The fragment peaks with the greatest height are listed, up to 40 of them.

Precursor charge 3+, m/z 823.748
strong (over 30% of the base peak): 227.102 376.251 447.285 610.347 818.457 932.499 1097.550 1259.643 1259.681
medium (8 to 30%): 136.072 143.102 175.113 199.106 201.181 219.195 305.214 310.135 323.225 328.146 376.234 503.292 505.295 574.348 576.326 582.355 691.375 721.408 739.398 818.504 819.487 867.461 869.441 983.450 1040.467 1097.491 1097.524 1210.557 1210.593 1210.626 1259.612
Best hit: [+304.2054]-AAYEEN[+0.9840]GGLPETNPFASGAIR - secure
PTMs: an iTRAQ 8-plex tag on the N-terminus and deamidation on N6
Formula: C101[13C]7H165N28[15N]O37
Theoretical neutral mass: 2468.2126 Da
Bond coverage: 12 of 20
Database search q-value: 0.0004
Precursor neutral mass: 2468.222 Da
Stretches of unproven order: E5-N6, P10-T12, F15-A16, S17-R21
Identified fragments:
mz,ion
818.457,y8
1259.643,y12
376.251,b1
447.285,b2
610.347,b3
227.102,PE internal
932.499,y9
503.292,y5
1097.491,b8
739.398,b4
305.214,tag ion
983.450,b6
721.408,y7
1210.593,b9
1040.467,b7
582.355,a3

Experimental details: The sample was taken from Arachis hypogaea. Recorded for this sample: run type: fraction series; material: shell; extract: high-pH reversed-phase peptide fraction; itraq channels: mixed treatment conditions. The peptides come from proteins digested with trypsin. The instrument used was TripleTOF 5600.